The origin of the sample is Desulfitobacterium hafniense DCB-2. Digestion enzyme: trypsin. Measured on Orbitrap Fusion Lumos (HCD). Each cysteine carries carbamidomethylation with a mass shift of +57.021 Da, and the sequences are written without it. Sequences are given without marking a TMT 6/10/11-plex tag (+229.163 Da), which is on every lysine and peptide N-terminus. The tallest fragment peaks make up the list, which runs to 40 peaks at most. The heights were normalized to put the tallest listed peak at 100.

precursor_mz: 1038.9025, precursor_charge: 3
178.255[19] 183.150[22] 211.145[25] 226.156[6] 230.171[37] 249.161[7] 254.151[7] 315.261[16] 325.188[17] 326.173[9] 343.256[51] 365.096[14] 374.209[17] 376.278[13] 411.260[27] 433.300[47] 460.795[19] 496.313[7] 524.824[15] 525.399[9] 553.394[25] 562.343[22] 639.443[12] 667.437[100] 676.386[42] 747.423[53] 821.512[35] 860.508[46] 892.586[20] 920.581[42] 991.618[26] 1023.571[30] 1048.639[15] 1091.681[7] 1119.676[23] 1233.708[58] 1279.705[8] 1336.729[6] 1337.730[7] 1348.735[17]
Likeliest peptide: LPLNPGVAGACGM(+15.99)LGLDPLYLANEGK (0.99)
Modified residues: oxidation on M13 | Theoretical neutral mass: 3113.6659 Da | Explained intensity: 90% | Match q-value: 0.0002 | Taxon: Desulfitobacterium hafniense
Fragment annotation:
ion	m/z
PL-CO internal	183.150
PL internal	211.145
intact tag	230.171
PGV internal	254.151
a1	315.261
PLN internal	325.188
LDP internal	326.173
b1	343.256
CGM(+15.99) internal	365.096
PLY internal	374.209
y1	376.278
y2	433.300
a3	525.399
b3	553.394
y3	562.343
a4	639.443
b4	667.437
y4	676.386
y5	747.423
b6	821.512
y6	860.508
a7	892.586
b7	920.581
b8	991.618
y7	1023.571
b9	1048.639
a10	1091.681
b10	1119.676
y9	1233.708
b11	1279.705
b12	1336.729
b12 M+1	1337.730
y10	1348.735